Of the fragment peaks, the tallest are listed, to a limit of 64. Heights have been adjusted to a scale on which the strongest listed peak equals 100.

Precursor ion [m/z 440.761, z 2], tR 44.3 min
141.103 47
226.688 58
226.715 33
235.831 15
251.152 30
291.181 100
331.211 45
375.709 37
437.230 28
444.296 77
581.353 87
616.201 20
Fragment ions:
| m/z | ion |
|---|---|
| 331.21 | y3 +VGR |
| 444.30 | y4 +L |
| 581.35 | y5 +H |
| 291.18 | y5 2+ |
| 437.23 | b3 +LWH |
| 375.71 | y6-NH3 2+ |
| 251.15 | int(HL) |
First choice: LWHLVGR
P(correct): 98%
Theoretical neutral mass: 879.5079 Da; Share of listed intensity explained: 70%; Bond coverage: 3 of 6; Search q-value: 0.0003; Order taken from the database: L1-W2, V5-R7

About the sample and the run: The sample was prepared from Homo sapiens. Experimental condition: strain: HEK293T; material: nuclear extract; extract: pull-down with biotinylated G4-containing core promoter DNA; treatment: TMPyP4; dose: 20 µM. Proteolysis: trypsin. Peptides were fragmented with HCD and the spectra were recorded on Orbitrap Exploris 480.